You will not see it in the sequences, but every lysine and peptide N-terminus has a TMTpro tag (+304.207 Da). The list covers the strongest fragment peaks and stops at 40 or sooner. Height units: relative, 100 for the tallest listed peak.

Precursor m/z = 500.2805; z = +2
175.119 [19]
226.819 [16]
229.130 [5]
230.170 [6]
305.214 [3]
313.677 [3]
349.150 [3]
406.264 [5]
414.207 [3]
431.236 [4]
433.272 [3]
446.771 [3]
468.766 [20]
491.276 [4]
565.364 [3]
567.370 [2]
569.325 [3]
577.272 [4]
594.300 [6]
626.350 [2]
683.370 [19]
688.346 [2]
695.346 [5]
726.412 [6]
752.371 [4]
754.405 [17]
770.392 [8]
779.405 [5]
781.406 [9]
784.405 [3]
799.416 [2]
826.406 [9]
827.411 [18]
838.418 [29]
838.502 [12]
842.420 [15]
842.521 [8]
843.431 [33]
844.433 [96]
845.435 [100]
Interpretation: TYGGAAR
Chance of being right: 99%
PTMs: only the fixed ones
Precursor mass error: -0.5 ppm
Bond coverage: 6 of 6
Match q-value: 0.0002
Precursor neutral mass: 998.546 Da
What each peak is:
175.119 [19] "y1"
226.819 [16] "unknown"
229.130 [5] "y2-NH3"
230.170 [6] "unknown"
305.214 [3] "whole tag"
313.677 [3] "unknown"
349.150 [3] "unknown"
406.264 [5] "b1"
414.207 [3] "y5-NH3"
431.236 [4] "y5"
433.272 [3] "unknown"
446.771 [3] "unknown"
468.766 [20] "unknown"
491.276 [4] "precursor-H2O^2"
565.364 [3] "unknown"
567.370 [2] "unknown"
569.325 [3] "b2"
577.272 [4] "y6-NH3"
594.300 [6] "y6"
626.350 [2] "b3"
683.370 [19] "b4"
688.346 [2] "unknown"
695.346 [5] "unknown"
726.412 [6] "a5"
752.371 [4] "unknown"
754.405 [17] "b5"
770.392 [8] "unknown"
779.405 [5] "unknown"
781.406 [9] "unknown"
784.405 [3] "unknown"
799.416 [2] "unknown"
826.406 [9] "unknown"
827.411 [18] "unknown"
838.418 [29] "unknown"
838.502 [12] "unknown"
842.420 [15] "unknown"
842.521 [8] "unknown"
843.431 [33] "unknown"
844.433 [96] "unknown"
845.435 [100] "unknown"

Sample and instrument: Enzymatic digestion was performed using trypsin. The instrument used was Orbitrap Fusion Lumos.